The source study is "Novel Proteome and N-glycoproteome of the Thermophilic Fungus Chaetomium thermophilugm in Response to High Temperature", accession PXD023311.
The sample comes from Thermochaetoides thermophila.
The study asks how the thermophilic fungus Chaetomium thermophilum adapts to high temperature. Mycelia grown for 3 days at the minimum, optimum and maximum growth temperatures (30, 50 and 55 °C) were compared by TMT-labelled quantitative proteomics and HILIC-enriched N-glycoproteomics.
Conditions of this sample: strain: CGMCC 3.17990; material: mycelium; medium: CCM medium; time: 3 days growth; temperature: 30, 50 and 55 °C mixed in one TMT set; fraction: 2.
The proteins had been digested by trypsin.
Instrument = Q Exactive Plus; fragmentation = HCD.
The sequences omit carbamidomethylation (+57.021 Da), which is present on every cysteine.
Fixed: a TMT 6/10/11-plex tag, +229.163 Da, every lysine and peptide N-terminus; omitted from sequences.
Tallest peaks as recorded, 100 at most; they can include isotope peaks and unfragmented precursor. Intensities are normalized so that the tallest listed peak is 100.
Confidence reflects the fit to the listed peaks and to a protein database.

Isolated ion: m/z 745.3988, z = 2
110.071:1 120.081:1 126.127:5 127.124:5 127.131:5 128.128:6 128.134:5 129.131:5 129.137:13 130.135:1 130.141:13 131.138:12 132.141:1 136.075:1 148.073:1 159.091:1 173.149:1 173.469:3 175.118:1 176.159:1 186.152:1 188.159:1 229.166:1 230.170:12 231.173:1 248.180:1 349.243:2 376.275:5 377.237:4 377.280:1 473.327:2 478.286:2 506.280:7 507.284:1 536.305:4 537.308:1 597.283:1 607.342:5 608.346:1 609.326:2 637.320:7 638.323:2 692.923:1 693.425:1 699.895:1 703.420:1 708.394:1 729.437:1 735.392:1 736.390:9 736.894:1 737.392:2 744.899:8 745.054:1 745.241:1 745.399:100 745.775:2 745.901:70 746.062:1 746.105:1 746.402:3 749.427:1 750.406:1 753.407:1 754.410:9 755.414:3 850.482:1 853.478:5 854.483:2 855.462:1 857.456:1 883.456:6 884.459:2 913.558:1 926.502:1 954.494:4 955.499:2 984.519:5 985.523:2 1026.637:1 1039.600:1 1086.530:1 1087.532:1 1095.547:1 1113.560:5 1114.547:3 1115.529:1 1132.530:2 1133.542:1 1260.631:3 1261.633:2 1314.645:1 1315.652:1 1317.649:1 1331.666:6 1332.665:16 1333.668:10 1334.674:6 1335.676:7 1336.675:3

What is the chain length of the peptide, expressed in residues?
A total of 8 residues.

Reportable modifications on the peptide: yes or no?
No, nothing to report.

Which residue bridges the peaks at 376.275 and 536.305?
A gap of 160.030 fits cysteine (C) with carbamidomethylation, residue mass 160.031.

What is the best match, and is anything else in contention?
FEMVFACK
Est. probability: 99%

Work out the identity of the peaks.
  745.399 parent++
  745.901 parent++ M+1
  130.141 reporter
  129.137 reporter
  230.170 intact tag
  131.138 reporter
  736.390 b4
  754.410 y4
  637.320 b3
  506.280 b2
  883.456 b5
  128.128 reporter
  128.134 reporter
  126.127 reporter
  607.342 y3
  984.519 y6
  853.478 y5
  1113.560 y7
  127.131 reporter
  129.131 reporter
  127.124 reporter
  376.275 y1
  536.305 y2
  954.494 b6
  377.237 b1
  746.402 parent++ M+2
  755.414 y4 M+1
  737.392 b4 M+1
  884.459 b5 M+1
  985.523 y6 M+1
  349.243 a1
  638.323 b3 M+1
  955.499 b6 M+1
  854.483 y5 M+1
  609.326 a3
  478.286 a2
  708.394 a4
  507.284 b2 M+1
  855.462 a5
  608.346 y3 M+1
  120.081 immonium F
  130.135 reporter
  537.308 y2 M+1
  231.173 intact tag M+1
  1095.547 y7-H2O
  926.502 a6
  132.141 reporter M+1
  377.280 y1 M+1

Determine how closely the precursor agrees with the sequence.
The calculated m/z comes out at 745.4010, for an error of -3.0 ppm.